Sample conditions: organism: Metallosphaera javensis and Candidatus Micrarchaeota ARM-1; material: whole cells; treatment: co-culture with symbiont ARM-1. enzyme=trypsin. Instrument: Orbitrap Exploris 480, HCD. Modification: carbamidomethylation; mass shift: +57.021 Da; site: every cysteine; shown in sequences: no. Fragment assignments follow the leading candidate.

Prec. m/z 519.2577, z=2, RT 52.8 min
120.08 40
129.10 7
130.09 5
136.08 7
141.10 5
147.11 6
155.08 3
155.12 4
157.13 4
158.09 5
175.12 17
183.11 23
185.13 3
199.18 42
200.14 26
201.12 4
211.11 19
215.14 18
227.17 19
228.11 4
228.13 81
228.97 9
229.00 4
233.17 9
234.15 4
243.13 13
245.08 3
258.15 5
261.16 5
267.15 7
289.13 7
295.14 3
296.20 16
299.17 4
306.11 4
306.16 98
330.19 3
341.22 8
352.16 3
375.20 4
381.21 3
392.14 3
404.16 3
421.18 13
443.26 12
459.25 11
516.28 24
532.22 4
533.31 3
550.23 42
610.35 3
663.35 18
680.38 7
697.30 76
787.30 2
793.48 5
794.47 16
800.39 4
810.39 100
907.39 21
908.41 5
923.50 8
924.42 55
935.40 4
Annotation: 175.12 is y1, 306.16 is y2, 421.18 is y3, 550.23 is y4, 697.30 is y5, 810.39 is y6, 924.42 is y7, 228.13 is b2, 341.22 is b3, 158.09 is y1-NH3, 289.13 is y2-NH3, 404.16 is y3-NH3, 532.22 is y4-H2O, 907.39 is y7-NH3, 211.11 is b2-NH3, 200.14 is a2, 233.17 is internal-LF-CO, 261.16 is internal-LF, 375.20 is internal-NLF, 392.14 is internal-FED, 120.08 is imm. F
What it could be:
1. INLFEDMR (0.99)
Intensity explained: 64% | Bond coverage: 7 of 7 | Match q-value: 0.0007 | Residues the ladder does not order: none
Apparently also in the isolation window: LLFFGPSQK, 2+, precursor 518.79. Ions: 147.11 is y1, 227.17 is b2, 459.25 is y4, 516.28 is y5, 663.35 is y6, 923.50 is y8